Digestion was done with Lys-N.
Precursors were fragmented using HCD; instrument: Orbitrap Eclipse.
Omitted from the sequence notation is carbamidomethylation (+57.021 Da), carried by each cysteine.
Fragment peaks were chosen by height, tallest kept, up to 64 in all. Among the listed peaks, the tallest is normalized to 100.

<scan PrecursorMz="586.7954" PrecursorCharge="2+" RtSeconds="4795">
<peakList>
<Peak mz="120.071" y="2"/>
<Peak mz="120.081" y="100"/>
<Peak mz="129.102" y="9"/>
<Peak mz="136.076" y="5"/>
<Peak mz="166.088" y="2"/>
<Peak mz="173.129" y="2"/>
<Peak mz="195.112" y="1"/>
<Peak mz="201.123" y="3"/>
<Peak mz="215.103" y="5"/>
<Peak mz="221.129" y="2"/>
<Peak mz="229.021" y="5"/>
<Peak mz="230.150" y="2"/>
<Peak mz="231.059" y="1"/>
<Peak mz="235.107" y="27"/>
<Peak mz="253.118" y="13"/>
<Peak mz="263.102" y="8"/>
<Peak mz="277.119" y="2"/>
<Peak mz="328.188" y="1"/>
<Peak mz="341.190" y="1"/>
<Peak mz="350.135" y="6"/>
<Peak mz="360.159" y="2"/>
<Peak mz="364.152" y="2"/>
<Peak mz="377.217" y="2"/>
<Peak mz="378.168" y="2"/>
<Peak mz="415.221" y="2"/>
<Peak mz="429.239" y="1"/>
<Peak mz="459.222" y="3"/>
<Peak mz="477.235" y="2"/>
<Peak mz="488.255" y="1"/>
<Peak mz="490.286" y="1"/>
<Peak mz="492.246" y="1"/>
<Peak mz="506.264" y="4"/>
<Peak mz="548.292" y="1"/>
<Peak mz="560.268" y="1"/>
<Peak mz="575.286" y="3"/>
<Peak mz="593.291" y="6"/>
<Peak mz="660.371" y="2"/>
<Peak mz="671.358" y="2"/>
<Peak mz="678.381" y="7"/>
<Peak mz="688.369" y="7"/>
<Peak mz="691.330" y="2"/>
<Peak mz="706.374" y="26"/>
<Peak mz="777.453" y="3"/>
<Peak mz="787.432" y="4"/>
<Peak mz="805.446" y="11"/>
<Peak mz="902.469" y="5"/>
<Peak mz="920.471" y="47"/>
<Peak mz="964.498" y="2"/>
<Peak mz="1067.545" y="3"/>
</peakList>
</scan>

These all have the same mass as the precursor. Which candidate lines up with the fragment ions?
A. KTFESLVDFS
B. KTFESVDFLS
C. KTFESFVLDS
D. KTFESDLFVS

KTFESLVDFS, labeled A. How many b and y ions does each candidate match? 9 for A, 5 for B, 5 for C and 5 for D.

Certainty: 99%
Peak annotations:
ion	m/z
immonium F	120.081
b8+	920.471
y2-H2O+	235.107
b6+	706.374
y2+	253.118
b7+	805.446
internal-DF	263.102
b6-H2O+	688.369
a6+	678.381
b5+	593.291
y3-H2O+	350.135
internal-VD	215.103
b8-H2O+	902.469
b7-H2O+	787.432
b4+	506.264
a7+	777.453
b5-H2O+	575.286
internal-SL	201.123
b9+	1067.545
internal-TFE	378.168
internal-SL-CO	173.129
internal-FE	277.119
b3+	377.217
b2+	230.150
internal-FES	364.152
internal-SLVD	415.221
internal-FESL	477.235
b4-H2O+	488.255
internal-LVD	328.188